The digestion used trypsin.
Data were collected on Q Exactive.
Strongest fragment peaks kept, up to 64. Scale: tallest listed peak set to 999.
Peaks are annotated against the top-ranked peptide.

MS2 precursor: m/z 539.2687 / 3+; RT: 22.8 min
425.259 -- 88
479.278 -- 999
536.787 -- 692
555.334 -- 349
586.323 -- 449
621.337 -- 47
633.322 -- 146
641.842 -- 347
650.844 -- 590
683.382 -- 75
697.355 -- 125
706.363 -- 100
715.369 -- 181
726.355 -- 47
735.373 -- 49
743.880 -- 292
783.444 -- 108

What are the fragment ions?
425.259: y3 +LHR | 479.278: y7(2+) | 536.787: y8(2+) +D | 586.323: y9(2+) +V | 650.844: y10(2+) +E | 715.369: y11(2+) +E | 743.880: y12(2+) +G | 641.842: y10-18(2+) | 706.363: y11-18(2+) | 735.373: y12-17(2+)

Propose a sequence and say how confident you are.
EGEEVDYRNVLHR
Reliability: 0.99